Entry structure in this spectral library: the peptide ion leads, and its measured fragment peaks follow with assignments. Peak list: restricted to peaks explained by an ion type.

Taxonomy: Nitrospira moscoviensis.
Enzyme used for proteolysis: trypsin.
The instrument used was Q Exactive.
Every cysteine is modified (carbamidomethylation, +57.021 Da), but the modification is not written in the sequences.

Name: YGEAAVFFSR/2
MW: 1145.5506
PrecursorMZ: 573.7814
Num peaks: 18
84.045 175 imm. E-H2O
102.055 234 imm. E
120.081 335 imm. F
136.075 999 imm. Y
158.091 88 y1-NH3
175.118 380 y1
193.096 126 a2
201.087 97 int EA
221.092 184 b2
258.106 124 int GEA
350.133 91 b3
409.218 66 y3
556.288 250 y4
655.350 192 y5
726.385 186 y6
797.433 111 y7
966.472 61 y9-NH3
983.475 90 y9
Probability correct: 99%

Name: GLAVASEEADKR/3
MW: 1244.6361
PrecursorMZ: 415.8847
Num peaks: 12
102.055 80 imm. E
112.087 52 imm. R-NH3
143.117 999 a2
158.092 51 y1-NH3
171.112 476 b2
175.118 346 y1
242.150 106 b3
303.213 235 y2
400.229 368 y3-H2O
417.700 83 y7^2+
453.218 81 y8^2+
834.388 86 y7
Probability correct: 99%

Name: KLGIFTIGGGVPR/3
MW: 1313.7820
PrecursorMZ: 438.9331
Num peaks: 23
112.087 43 imm. R-NH3
120.080 340 imm. F
143.118 83 int LG-CO
158.091 50 y1-NH3
171.112 78 int LG
172.071 45 int GGG
175.119 147 y1
242.185 104 b2
243.144 141 y5^2+
255.144 383 y2-NH3
272.170 390 y2
318.181 44 int GIF
384.294 62 a4
412.290 99 b4
419.229 58 int GIFT
428.260 199 y4
485.281 285 y5
542.301 999 y6
559.360 78 b5
632.411 169 a6
642.395 184 b6-H2O
655.387 64 y7
660.409 214 b6
Probability correct: 99%